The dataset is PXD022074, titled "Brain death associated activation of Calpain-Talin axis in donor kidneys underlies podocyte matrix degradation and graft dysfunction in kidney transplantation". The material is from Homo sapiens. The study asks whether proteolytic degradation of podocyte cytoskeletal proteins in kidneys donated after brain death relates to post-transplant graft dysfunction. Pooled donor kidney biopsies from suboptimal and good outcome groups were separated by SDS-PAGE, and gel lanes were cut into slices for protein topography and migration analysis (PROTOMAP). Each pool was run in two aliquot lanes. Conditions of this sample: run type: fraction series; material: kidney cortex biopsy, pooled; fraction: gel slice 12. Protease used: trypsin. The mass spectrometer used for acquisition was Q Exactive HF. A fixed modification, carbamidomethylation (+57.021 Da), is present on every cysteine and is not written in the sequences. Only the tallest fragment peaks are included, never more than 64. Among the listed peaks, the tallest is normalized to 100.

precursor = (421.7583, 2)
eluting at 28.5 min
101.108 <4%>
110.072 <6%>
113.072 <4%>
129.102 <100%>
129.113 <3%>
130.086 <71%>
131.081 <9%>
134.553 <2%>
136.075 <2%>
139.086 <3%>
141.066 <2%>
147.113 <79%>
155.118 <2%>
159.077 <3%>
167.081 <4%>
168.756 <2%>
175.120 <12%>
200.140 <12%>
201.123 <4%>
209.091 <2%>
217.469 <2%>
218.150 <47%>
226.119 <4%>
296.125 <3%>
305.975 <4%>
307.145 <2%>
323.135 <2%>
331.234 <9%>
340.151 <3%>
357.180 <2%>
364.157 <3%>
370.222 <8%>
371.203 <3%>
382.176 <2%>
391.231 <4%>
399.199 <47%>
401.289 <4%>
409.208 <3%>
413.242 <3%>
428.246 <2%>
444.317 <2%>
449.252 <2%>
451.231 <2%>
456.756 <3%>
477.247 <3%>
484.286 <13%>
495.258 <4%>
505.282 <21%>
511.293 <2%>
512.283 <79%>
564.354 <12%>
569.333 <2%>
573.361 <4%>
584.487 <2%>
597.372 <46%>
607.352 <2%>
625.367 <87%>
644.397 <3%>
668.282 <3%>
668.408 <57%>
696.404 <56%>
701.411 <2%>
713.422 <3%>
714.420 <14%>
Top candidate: (+42.01)-RAEILAK
Match confidence: 90%
Alternative assignments: n/a
Theoretical neutral mass: 841.5022 Da; Bond coverage: 6 of 6; From protein: Delta-1-pyrroline-5-carboxylate dehydrogenase, mitochondrial (ALDH4A1, P30038); Protein's organism: Homo sapiens; Order taken from the database: none
Ions assigned: y1 (147.113) | y2 (218.150) | y3 (331.234) | y4 (444.317) | y5 (573.361) | y6 (644.397) | b3 (399.199) | b4 (512.283) | b5 (625.367) | b6 (696.404) | y1-H2O (129.102) | y1-NH3 (130.086) | y2-H2O (200.140) | y2-NH3 (201.123) | b3-NH3 (382.176) | b4-NH3 (495.258) | b5-H2O (607.352) | a3 (371.203) | a4 (484.286) | a5 (597.372) | a6 (668.408) | p-NH3++ (413.242) | imm. K (101.108) | imm. R (129.113)